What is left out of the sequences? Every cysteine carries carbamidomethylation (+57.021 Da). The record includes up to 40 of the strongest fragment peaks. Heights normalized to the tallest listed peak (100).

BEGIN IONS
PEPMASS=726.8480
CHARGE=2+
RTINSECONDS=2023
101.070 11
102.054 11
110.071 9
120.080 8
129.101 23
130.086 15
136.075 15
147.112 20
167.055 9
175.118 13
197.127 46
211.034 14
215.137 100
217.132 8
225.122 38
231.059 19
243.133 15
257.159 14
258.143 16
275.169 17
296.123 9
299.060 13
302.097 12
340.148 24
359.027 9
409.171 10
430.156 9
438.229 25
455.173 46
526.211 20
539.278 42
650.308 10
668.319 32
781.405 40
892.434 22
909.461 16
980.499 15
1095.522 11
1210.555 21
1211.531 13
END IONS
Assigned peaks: 215.137 [a2], 455.173 [b4-H2O], 539.278 [y4], 781.405 [y6], 225.122 [b2-H2O], 668.319 [y5], 438.229 [y3], 340.148 [b3-H2O], 129.101 [y1-H2O], 892.434 [y7-NH3], 1210.555 [y10], 147.112 [y1], 526.211 [b5-H2O], 231.059 [internal-DD], 275.169 [y2], 258.143 [y2-NH3], 909.461 [y7], 243.133 [b2], 136.075 [immonium Y], 980.499 [y8], 130.086 [y1-NH3], 257.159 [y2-H2O], 302.097 [internal-DDA], 1095.522 [y9], 101.070 [immonium Q], 102.054 [a1], 650.308 [y5-H2O], 430.156 [internal-DDAQ]
Interpretation: ELDDAQLETYQK
P(correct): 99%
Chemical formula: C62H97N15O25
Theoretical neutral mass: 1451.6780 Da
Cleavages seen: 10 of 11
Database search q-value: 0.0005
Measured neutral mass: 1451.681 Da

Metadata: For digestion, trypsin was used. Instrument: Q Exactive HF-X.